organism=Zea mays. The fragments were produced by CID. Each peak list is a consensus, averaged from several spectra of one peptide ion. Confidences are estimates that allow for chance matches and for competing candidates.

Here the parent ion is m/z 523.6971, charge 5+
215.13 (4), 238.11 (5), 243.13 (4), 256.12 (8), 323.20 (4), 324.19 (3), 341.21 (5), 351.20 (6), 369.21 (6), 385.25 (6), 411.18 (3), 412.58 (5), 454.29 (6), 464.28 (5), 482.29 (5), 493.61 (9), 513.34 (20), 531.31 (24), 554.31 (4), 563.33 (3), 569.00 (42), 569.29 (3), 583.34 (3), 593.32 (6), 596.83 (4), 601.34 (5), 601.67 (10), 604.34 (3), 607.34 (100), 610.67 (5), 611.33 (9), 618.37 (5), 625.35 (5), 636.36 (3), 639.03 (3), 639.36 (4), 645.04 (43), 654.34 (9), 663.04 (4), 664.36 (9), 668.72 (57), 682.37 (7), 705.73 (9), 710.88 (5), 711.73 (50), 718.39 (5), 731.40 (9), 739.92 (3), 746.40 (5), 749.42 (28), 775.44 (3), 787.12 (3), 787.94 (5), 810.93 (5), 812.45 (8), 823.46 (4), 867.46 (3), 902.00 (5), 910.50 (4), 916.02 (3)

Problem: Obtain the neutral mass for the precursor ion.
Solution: With 1.00728 as the proton mass, (m/z − 1.00728) × 5 = 2613.449 Da.

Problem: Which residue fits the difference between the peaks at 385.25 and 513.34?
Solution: The distance between the peaks is 128.09, which fits the residue mass of lysine (K), 128.09.

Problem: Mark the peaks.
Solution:
* 607.34 = y15+++
* 668.72 = y17+++
* 711.73 = y18+++
* 645.04 = y16+++
* 569.00 = y14+++
* 749.42 = y19+++
* 531.31 = y13+++
* 513.34 = y4
* 601.67 = b16+++
* 493.61 = y12+++
* 611.33 = b6
* 731.40 = y12-NH3++
* 664.36 = b7-H2O
* 812.45 = y7
* 256.12 = b3
* 682.37 = b7
* 385.25 = y3
* 351.20 = b4-H2O
* 593.32 = b6-H2O
* 369.21 = b4
* 464.28 = b5-H2O
* 902.00 = b16++
* 618.37 = y10++
* 412.58 = y10+++
* 238.11 = b3-H2O
* 482.29 = b5
* 787.94 = y13-NH3++
* 663.04 = b18+++
* 910.50 = b9
* 739.92 = y12++
* 787.12 = y20+++

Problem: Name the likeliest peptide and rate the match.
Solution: GPTLLEALDLINEPK(ac)RPSDKPLR, 0.98

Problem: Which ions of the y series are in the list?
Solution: y3, y4, y7, y10, y12, y13, y14, y15, y16, y17, y18, y19 and y20.